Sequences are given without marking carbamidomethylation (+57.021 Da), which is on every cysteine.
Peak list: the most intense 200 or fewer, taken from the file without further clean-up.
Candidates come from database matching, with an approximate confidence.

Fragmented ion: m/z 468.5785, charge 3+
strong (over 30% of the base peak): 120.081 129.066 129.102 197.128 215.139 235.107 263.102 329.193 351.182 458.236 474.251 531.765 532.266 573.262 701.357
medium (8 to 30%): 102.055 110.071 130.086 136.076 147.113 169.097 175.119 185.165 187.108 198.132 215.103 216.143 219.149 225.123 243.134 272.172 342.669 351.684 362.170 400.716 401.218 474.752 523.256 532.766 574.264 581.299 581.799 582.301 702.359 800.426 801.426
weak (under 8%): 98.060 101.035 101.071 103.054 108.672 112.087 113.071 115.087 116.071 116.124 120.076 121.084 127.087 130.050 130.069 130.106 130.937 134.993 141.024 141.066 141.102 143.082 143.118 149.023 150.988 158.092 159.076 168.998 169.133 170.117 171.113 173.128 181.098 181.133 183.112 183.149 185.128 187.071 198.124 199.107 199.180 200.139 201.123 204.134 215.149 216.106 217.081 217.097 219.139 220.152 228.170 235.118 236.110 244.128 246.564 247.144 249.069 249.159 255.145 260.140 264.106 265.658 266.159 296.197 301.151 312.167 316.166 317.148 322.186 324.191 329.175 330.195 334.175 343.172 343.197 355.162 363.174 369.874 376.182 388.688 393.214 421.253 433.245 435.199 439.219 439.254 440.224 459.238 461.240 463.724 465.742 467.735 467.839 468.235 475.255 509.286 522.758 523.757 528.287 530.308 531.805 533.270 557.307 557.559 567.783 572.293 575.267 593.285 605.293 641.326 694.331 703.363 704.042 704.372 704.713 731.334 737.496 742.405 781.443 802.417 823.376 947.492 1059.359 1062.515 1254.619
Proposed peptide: EIVDFVKDEGPR [very strong, 99%]
PTMs: none
Explained intensity: 69%
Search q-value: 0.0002
Measured neutral mass: 1402.714 Da
Peak annotations: immonium F at 120.081; y(6)+ at 701.357; a(2)+ at 215.139; y(5)+ at 573.262; y(9)++ at 531.765; int DF-CO at 235.107; y(4)+ at 458.236; y(3)+ at 329.193; y(9)++ 13C at 532.266; int DF at 263.102; y(8)++ at 474.251; y(6)++ at 351.182; y(10)++ at 581.299; int VD at 215.103; y(7)+ at 800.426; y(10)++ 13C at 581.799; int FV-CO at 219.149; y(8)++ 13C at 474.752; p++ at 702.359; y(7)++ at 400.716; int VDF at 362.170; y(5)+ 13C at 574.264; a(1)+ at 102.055; y(1)+ at 175.119; y(6)-NH3++ at 342.669; b(2)+ at 243.134; y(7)+ 13C at 801.426; int VD-CO at 187.108; y(7)++ 13C at 401.218; y(9)++ 13C2 at 532.766; y(6)++ 13C at 351.684; a(2)+ 13C at 216.143; b(2)-H2O+ at 225.123; y(2)+ at 272.172; y(9)-NH3++ at 523.256; y(10)++ 13C2 at 582.301; y(8)+ at 947.492; y(4)+ 13C at 459.238; y(4)-H2O+ at 440.224; int FV at 247.144; y(9)-NH3++ 13C at 523.757; int VK at 228.170; b(4)-H2O+ at 439.219; int DF 13C at 264.106; y(2)-NH3+ at 255.145; y(3)-NH3+ at 312.167; y(9)-H2O++ at 522.758; immonium F 13C at 121.084; y(6)-NH3++ 13C at 343.172; int IVDF at 475.255; y(3)+ 13C at 330.195; immonium R-NH3 at 112.087; int VKD at 343.197; y(5)+ 13C2 at 575.267; int VDF 13C at 363.174; y(10)-H2O++ at 572.293; y(9)++ 13C3 at 533.270; int FV-CO 13C at 220.152; b(3)-H2O+ at 324.191; y(9)+ at 1062.515; int DF-CO 13C at 236.110; y(1)-NH3+ at 158.092; int EG at 187.071; y(8)-NH3++ at 465.742; int KD at 244.128; int EG-CO at 159.076; int VDFV at 461.240; int VD 13C at 216.106

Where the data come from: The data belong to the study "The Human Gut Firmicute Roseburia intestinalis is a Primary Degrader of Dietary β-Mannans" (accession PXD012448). The biological source of the sample is Roseburia intestinalis L1-82. Experimental condition: strain: L1-82; genome: PRJNA30005; medium: YCFA with 0.5% acetylated galactoglucomannan; time: mid-exponential phase. enzyme=trypsin. Spectra were acquired by HCD fragmentation; the instrument was Q Exactive.